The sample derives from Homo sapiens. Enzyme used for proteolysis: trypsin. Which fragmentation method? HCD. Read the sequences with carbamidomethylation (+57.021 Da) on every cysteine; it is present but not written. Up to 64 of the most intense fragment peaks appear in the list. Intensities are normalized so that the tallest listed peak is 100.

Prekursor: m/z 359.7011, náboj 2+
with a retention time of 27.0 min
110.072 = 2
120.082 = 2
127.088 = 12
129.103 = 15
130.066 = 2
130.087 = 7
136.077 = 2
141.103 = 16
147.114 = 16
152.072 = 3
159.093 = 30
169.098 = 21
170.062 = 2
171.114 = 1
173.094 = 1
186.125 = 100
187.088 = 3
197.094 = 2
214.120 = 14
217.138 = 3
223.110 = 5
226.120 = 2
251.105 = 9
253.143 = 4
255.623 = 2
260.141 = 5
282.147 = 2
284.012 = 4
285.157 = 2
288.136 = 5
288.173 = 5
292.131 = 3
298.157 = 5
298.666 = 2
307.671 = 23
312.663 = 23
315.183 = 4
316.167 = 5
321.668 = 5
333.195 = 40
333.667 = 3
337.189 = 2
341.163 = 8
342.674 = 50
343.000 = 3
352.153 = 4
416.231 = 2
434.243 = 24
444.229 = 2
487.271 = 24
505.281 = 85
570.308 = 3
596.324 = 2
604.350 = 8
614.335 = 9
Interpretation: NVATWK
How sure: 99%
PTMs: none | Elemental formula: C33H51N9O9 | Precursor error: +9.3 ppm | Share of listed intensity explained: 62% | Protein match: THO complex subunit 1 (THOC1, Q96FV9) | Position in protein: 119-124 | Residues the ladder does not order: none
Assignments:
a2 186.125
y4 505.281
y2 333.195
imm W 159.093
y3 434.243
y4-H2O 487.271
y1 147.114
y1-H2O 129.103
b2 214.120
y5 604.350
y1-NH3 130.087
y2-NH3 316.167
int TW 288.136
int TW-CO 260.141
y2-H2O 315.183
y4++ 253.143
b2-NH3 197.094
b3 285.157
y3-H2O 416.231
int VA 171.114
int AT 173.094